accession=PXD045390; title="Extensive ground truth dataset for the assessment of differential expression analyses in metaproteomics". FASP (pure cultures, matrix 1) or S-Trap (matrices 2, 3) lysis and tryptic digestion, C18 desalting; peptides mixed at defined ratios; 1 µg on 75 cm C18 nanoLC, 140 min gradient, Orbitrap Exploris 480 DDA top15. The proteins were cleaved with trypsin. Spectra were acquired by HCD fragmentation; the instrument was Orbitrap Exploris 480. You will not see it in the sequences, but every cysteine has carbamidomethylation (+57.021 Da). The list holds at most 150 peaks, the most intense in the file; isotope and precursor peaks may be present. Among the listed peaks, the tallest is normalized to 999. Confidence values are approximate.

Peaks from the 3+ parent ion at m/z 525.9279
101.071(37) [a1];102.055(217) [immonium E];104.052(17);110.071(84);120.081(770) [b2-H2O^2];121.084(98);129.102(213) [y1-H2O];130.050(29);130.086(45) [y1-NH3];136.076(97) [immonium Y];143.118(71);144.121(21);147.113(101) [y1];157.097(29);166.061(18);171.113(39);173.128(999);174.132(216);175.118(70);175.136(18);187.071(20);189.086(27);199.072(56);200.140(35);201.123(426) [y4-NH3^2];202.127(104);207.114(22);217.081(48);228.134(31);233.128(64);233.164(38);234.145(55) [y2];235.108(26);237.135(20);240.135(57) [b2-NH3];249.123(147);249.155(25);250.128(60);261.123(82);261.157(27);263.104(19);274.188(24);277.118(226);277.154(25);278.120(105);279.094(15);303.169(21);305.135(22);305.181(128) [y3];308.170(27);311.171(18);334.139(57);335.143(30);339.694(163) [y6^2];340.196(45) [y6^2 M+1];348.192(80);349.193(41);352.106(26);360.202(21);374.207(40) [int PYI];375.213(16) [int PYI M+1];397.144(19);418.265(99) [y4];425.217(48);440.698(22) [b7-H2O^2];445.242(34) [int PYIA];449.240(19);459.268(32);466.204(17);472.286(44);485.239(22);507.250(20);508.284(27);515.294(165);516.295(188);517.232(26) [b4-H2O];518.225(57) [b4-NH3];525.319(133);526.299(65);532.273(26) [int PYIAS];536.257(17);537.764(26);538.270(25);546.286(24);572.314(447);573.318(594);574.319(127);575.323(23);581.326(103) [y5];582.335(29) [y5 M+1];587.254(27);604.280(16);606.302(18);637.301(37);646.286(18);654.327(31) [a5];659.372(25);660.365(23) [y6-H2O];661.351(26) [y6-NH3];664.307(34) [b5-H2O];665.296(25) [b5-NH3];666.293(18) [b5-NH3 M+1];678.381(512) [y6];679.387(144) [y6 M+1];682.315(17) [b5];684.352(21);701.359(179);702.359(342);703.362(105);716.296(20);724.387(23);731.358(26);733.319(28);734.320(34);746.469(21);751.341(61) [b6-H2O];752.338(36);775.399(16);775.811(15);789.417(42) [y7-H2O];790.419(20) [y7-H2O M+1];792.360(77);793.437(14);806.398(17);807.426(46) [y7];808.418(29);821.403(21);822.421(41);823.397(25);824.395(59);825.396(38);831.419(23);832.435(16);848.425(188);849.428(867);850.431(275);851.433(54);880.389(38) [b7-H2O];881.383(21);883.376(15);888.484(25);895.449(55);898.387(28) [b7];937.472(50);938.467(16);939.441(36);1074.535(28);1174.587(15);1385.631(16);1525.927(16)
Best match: QKYDFSEPYIASK
Match probability: 0.99
Modifications: none | Chemical formula: C73H106N16O23 | Calculated monoisotopic mass: 1574.7617 Da | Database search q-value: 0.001 | Precursor neutral mass: 1574.762 Da
Apparently also in the isolation window: SIFEGPGSVR [z=2] - y1 175.118, y2 274.188, b3 348.192, y5 515.294, y6 572.314, y7 701.359, y8 848.425